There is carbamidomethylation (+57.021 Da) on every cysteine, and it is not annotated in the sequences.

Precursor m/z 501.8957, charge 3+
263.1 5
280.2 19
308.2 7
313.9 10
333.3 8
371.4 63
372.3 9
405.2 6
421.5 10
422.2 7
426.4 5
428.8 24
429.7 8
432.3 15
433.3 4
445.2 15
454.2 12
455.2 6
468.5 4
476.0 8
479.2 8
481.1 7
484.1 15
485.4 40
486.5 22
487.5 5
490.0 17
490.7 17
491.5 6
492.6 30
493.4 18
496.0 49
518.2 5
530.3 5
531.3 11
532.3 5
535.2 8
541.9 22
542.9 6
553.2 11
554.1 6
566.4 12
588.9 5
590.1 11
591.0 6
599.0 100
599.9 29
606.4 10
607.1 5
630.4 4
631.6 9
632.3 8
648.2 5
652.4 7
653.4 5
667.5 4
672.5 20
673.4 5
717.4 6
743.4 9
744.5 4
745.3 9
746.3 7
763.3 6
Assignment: CFNLIDDKYCR, high, 99%
Mods: only the fixed ones
Calculated mass: 1502.6646 Da
Mass error: +0.4 ppm
Explained intensity: 44%
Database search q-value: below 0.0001
Precursor neutral mass: 1502.665 Da
Order not fixed by the main ion series: K8-R11
Fragment assignments: 308.2 (b_2); 313.9 (y_4²⁺); 371.4 (y_5²⁺); 422.2 (b_3); 428.8 (y_6²⁺); 485.4 (y_7²⁺); 496.0 (precursor-H2O³⁺); 518.2 (b_4-NH3); 535.2 (b_4); 541.9 (y_8²⁺); 599.0 (y_9²⁺); 648.2 (b_5); 672.5 (y_10²⁺); 763.3 (b_6)

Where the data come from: Taxonomy: Magallana gigas. Conditions of this sample: material: gill mitochondria; extract: phosphoprotein-enriched mitochondrial proteins. Proteolysis: trypsin. MS2 resolution: low (0.5 m/z tolerance).